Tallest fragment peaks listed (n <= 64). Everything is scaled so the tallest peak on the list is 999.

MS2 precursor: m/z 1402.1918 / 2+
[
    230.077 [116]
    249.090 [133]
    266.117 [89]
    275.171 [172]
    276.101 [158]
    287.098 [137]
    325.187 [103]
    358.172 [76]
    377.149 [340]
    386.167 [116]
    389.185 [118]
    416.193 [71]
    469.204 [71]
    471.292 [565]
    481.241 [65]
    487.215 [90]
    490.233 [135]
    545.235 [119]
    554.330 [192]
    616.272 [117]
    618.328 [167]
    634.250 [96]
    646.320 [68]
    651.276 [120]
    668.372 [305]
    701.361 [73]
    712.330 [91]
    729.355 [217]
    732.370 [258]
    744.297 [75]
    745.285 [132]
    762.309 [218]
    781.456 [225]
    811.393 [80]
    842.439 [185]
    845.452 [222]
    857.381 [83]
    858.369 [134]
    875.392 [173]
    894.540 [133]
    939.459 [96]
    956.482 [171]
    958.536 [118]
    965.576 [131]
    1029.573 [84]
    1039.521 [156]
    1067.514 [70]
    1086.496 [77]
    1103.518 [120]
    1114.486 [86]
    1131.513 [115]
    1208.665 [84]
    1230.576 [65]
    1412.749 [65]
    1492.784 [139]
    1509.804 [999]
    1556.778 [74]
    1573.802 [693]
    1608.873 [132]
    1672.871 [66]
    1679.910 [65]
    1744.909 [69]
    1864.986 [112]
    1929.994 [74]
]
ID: NDGVTM(+15.99)QIGQAVPGFNEALLNM(+15.99)PVGAK, probability 99%
PTMs: oxidation on M6 and oxidation on M22; Elemental formula: C120H195N33O40S2; Theoretical neutral mass: 2802.3681 Da; Bond coverage: 16 of 26; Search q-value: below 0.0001; Observed mass: 2802.369 Da
Assignments: 230.077: b_2, 249.090: TM(+15.99) internal, 275.171: y_3, 276.101: M(+15.99)Q internal, 287.098: b_3, 325.187: AVPG internal, 358.172: a_4, 377.149: TM(+15.99)Q internal, 386.167: b_4, 389.185: M(+15.99)QI internal, 416.193: PGFN internal, 469.204: b_5-H2O, 471.292: y_5, 487.215: b_5, 490.233: TM(+15.99)QI internal, 545.235: PGFNE internal, 554.330: y_6-CH4SO, 616.272: PGFNEA internal, 618.328: y_6, 634.250: b_6, 668.372: y_7-CH4SO, 701.361: y_13-H2O^2+, 732.370: y_7, 744.297: b_7-H2O, 745.285: b_7-NH3, 762.309: b_7, 781.456: y_8-CH4SO, 811.393: b_8-CH4SO, 845.452: y_8, 857.381: b_8-H2O, 858.369: b_8-NH3, 875.392: b_8, 894.540: y_9-CH4SO, 956.482: y_19-NH3^2+, 958.536: y_9, 965.576: y_10-CH4SO, 1029.573: y_10, 1067.514: b_11-CH4SO, 1103.518: a_11, 1114.486: b_11-NH3, 1131.513: b_11, 1208.665: y_12-CH4SO, 1230.576: b_12, 1412.749: y_14-CH4SO, 1509.804: y_15-CH4SO, 1556.778: y_15-NH3, 1573.802: y_15, 1608.873: y_16-CH4SO, 1672.871: y_16, 1679.910: y_17-CH4SO, 1864.986: y_19-CH4SO

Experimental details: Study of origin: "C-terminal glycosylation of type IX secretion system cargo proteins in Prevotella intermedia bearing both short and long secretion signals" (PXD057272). Sample species: Prevotella intermedia ATCC 25611 = DSM 20706. Recorded for this sample: strain: ATCC 25611; medium: brain-heart infusion and tryptic soy broth with hemin, vitamin K and cysteine; time: 24 h growth. Protease for the digest: trypsin. Instrument of acquisition: Orbitrap Fusion Lumos.